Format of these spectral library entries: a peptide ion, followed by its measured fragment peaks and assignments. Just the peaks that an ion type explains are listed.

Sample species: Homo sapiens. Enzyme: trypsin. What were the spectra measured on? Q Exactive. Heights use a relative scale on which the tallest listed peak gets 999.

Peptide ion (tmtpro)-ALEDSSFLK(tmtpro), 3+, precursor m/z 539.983
376.247|148 [b1] 451.319|999 [y1] 489.336|246 [b2] 564.406|629 [y2] 618.376|194 [b3]
711.470|130 [y3] 733.403|237 [b4] 802.424|121 [b5-H2O] 820.436|97 [b5] 879.471|59 [a6]
889.456|631 [b6-H2O] 907.466|317 [b6] 1054.536|129 [b7]
Certainty: very high, 99%

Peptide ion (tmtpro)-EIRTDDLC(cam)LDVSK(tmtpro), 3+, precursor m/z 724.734
305.214|130 [tag ion] 434.256|335 [b1] 451.317|389 [y1] 517.768|81 [b6 2+] 538.350|842 [y2]
637.418|999 [y3] 703.442|94 [b3] 752.444|510 [y4] 768.384|164 [b10 2+] 804.484|209 [b4]
1025.556|165 [y6] 1034.541|214 [b6] 1138.640|717 [y7]
Certainty: very high, 99%

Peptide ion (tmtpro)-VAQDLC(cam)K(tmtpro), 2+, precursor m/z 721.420
305.214|285 [tag ion] 376.283|263 [a1] 404.281|641 [b1] 451.318|230 [y1] 475.319|318 [b2]
603.379|174 [b3] 611.348|292 [y2] 718.404|817 [b4] 724.434|763 [y3] 831.490|220 [b5]
839.461|280 [y4] 1038.555|999 [y6]
Certainty: very high, 99%

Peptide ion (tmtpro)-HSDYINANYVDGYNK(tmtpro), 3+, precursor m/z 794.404
442.270|93 [b1] 451.319|236 [y1] 565.359|334 [y2] 644.330|168 [b3] 728.422|124 [y3]
785.445|600 [y4] 807.392|204 [b4] 900.470|999 [y5] 920.479|304 [b5] 999.542|250 [y6]
1105.551|172 [b7]
Certainty: very high, 99%